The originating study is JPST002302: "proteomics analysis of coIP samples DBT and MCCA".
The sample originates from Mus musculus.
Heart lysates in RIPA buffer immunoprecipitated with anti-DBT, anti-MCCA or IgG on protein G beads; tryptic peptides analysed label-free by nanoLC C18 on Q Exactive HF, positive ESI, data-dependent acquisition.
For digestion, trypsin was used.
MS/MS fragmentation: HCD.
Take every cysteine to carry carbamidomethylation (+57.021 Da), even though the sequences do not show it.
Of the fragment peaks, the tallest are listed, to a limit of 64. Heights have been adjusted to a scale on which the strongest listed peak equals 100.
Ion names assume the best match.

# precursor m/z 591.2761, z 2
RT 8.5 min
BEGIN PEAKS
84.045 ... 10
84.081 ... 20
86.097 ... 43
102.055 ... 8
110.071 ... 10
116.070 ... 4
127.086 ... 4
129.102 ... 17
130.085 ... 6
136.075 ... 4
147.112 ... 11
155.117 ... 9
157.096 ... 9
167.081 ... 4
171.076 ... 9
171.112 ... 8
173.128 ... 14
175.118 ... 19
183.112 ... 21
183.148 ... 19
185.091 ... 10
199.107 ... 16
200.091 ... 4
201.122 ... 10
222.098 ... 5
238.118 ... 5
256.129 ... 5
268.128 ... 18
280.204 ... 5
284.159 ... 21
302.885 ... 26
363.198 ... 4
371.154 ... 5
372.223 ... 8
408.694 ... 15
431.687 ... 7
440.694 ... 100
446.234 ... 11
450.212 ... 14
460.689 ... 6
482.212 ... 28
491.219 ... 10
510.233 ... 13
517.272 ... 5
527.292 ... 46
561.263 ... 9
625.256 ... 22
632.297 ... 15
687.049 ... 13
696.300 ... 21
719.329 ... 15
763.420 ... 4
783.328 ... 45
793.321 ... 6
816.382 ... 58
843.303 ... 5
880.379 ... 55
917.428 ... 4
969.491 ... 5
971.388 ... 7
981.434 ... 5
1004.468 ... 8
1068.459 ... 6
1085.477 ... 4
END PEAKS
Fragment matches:
175.118  y(1)
363.198  y(3)
510.233  y(4)
625.256  y(5)
696.300  y(6)
783.328  y(7)
880.379  y(8)
440.694  y(8)^2
981.434  y(9)
491.219  y(9)^2
1068.459  y(10)
201.122  b(2)
446.234  y(4)-CH4SO
561.263  y(5)-CH4SO
632.297  y(6)-CH4SO
719.329  y(7)-CH4SO
816.382  y(8)-CH4SO
408.694  y(8)-CH4SO^2
431.687  y(8)-H2O^2
917.428  y(9)-CH4SO
482.212  y(9)-H2O^2
1004.468  y(10)-CH4SO
183.112  b(2)-H2O
284.159  b(3)-H2O
173.128  a(2)
157.096  int(PS-CO)
167.081  int(PS-H2O)
171.112  int(TP-CO)
185.091  int(PS)
199.107  int(TP)
238.118  int(PSA-H2O)
256.129  int(PSA)
371.154  int(PSAD)
86.097  Imm-L/I
Sequences that fit:
1. LSTPSADM[+15.9949]STR (confidence 99%)
PTMs: oxidation on M8
Molecular formula: C46H80N14O20S
Calculated mass: 1180.5394 Da
Precursor error: -1.5 ppm
Share of listed intensity explained: 67%
Cleavages seen: 9 of 10
Species: Mus musculus
Neutral mass: 1180.538 Da
Specificity: one end was not made by the enzyme
Order not shown by the fragments: S9-T10